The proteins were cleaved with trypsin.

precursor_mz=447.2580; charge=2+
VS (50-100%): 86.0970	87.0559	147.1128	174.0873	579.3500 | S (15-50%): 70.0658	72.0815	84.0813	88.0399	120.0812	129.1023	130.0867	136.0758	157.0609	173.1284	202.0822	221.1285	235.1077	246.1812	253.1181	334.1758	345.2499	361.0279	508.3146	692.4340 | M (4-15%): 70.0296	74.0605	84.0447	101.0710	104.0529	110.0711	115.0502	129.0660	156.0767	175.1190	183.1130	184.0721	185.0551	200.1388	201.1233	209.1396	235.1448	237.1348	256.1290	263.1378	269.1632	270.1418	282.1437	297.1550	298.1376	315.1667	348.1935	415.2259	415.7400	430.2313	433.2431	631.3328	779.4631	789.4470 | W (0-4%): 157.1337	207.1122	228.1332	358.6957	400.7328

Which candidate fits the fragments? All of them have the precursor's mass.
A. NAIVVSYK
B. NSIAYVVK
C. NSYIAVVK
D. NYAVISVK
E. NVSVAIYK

Candidate B. Series b and y, matched ions: 2 for A, 9 for B, 6 for C, 3 for D and 2 for E.

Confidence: 0.99
Peaks accounted for: 579.3500 is y5, 86.0970 is Imm-L/I, 174.0873 is a2, 87.0559 is a1, 147.1128 is y1, 202.0822 is b2, 246.1812 is y2, 136.0758 is Imm-Y, 129.1023 is y1-H2O, 173.1284 is internal SI-CO, 334.1758 is internal AYV, 508.3146 is y4, 72.0815 is Imm-V, 692.4340 is y6, 345.2499 is y3, 130.0867 is y1-NH3, 235.1077 is internal AY, 84.0813 is Imm-K-NH3, 235.1448 is internal YV-CO, 297.1550 is b3-H2O, 184.0721 is b2-H2O, 315.1667 is b3, 348.1935 is internal IAY, 183.1130 is internal SI-H2O, 201.1233 is internal SI, 779.4631 is y7, 433.2431 is internal AYVV, 263.1378 is internal YV, 298.1376 is b3-NH3, 185.0551 is b2-NH3, 207.1122 is internal AY-CO